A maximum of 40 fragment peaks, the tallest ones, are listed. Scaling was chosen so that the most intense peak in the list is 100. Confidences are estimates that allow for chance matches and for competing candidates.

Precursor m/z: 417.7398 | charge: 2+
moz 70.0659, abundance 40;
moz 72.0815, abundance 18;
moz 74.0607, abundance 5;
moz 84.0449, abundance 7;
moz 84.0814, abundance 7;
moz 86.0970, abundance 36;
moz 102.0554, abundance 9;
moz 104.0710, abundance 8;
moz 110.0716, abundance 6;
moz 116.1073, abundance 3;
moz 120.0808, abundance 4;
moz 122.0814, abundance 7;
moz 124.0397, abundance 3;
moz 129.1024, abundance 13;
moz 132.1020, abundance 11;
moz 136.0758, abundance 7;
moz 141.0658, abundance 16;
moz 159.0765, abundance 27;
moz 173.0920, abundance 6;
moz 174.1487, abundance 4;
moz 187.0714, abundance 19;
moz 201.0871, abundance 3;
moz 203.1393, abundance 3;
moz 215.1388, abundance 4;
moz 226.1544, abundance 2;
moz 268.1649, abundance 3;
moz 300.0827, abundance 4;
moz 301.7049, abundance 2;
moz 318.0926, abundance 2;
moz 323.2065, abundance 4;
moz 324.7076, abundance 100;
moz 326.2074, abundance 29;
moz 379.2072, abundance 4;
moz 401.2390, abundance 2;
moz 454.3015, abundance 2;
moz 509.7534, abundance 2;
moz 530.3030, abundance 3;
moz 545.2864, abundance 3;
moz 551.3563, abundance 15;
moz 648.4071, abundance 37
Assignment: GEPPKPPL
Confidence: 0.99
Modifications: none
Precursor mass error: +0.4 ppm
Bonds covered: 5 of 7
Protein: Interferon alpha-inducible protein 27-like protein 2 (IFI27L2, Q9H2X8)
Position in protein: 116-123
Organism: Homo sapiens
Stretches of unproven order: G1-E2
Matched peaks:
324.7076: y6(2+)
70.0659: immonium P
648.4071: y6
86.0970: immonium L/I
326.2074: y3
159.0765: a2
187.0714: b2
551.3563: y5
132.1020: y1
102.0554: immonium E
84.0814: immonium K-NH3
84.0449: immonium E-H2O
323.2065: internal-PPK
226.1544: internal-PK
454.3015: y4

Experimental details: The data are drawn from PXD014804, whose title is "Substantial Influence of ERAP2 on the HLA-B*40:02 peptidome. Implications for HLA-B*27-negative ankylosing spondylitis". The sample derives from Homo sapiens. Conditions of this sample: strain: HMy2.C1R transfected with HLA-B*40:02; material: B lymphoblastoid cells; extract: HLA class I-bound peptides (W6/32 immunoaffinity, acid elution). Which protease was used? None; the peptides were measured undigested. Spectra from Q Exactive, fragmentation method HCD.